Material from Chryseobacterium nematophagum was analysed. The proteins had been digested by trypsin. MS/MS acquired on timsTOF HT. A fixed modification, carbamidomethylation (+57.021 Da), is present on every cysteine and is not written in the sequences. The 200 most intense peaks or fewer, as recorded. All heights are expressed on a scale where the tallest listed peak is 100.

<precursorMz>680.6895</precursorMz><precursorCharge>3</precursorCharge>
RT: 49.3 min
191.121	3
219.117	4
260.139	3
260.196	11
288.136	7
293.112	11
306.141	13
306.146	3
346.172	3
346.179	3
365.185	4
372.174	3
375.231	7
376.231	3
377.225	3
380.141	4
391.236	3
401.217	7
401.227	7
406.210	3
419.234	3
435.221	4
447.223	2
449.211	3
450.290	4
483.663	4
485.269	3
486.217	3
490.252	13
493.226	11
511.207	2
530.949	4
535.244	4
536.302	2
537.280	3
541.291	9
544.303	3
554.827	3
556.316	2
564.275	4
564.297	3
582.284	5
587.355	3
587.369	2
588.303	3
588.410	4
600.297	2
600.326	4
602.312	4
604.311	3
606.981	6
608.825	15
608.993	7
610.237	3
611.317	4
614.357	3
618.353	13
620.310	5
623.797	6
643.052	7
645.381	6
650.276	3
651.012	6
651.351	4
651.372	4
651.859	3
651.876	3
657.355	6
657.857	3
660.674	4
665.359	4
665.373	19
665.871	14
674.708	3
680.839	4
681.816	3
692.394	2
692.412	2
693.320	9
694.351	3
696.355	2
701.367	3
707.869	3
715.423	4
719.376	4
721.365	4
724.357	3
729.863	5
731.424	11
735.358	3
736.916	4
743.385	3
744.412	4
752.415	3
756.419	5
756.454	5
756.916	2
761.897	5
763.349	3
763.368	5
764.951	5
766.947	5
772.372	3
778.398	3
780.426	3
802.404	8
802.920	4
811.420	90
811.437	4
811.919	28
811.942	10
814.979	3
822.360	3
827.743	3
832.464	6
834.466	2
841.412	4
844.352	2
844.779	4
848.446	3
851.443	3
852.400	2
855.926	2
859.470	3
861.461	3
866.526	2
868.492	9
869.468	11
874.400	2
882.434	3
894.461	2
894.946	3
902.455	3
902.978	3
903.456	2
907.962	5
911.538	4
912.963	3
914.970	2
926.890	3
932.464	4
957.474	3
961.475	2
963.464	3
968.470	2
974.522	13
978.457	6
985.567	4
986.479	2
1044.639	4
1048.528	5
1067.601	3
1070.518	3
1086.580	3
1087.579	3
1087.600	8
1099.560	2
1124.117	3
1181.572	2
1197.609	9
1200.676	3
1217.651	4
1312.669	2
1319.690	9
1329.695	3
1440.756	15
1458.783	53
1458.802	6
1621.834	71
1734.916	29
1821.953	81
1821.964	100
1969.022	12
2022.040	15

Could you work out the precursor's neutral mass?
2039.047 Da, from (m/z − 1.00728) × 3.

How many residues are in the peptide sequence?
Number of residues: 17.

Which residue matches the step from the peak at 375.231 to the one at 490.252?
The gap comes to 115.021. The residue that fits is asparagine (N) with deamidation, residue mass 115.027.

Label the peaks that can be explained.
{"811.420": "y_13²⁺", "1821.953": "y_15", "1621.834": "y_13", "1458.783": "y_12", "1734.916": "y_14", "811.919": "y_13²⁺ M+1", "665.373": "y_11²⁺", "1440.756": "y_12-H2O", "608.825": "y_10²⁺", "665.871": "y_11²⁺ M+1", "974.522": "y_8", "490.252": "y_4", "618.353": "y_5", "1969.022": "y_16", "260.196": "y_2", "293.112": "internal-YE", "731.424": "y_6", "693.320": "b_6-H2O", "802.404": "y_13-H2O²⁺", "1087.600": "y_9", "401.217": "b_4-H2O", "288.136": "b_3-H2O", "375.231": "y_3", "582.284": "b_5", "1048.528": "b_9-H2O", "802.920": "y_13-NH3²⁺", "219.117": "b_2", "564.275": "b_5-H2O", "535.244": "internal-YELE", "721.365": "y_12-NH3²⁺", "600.326": "y_5-H2O", "306.146": "b_3", "902.978": "y_15-NH3²⁺", "882.434": "b_15-NH3²⁺", "191.121": "a_2", "419.234": "b_4", "391.236": "a_4", "376.231": "y_3 M+1", "544.303": "y_9²⁺", "957.474": "y_8-NH3", "1181.572": "b_10"}

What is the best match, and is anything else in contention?
AFSLYELELDQIKN(+0.98)DLK (firm, 98%)

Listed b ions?
b2, b3, b4, b5 and b10.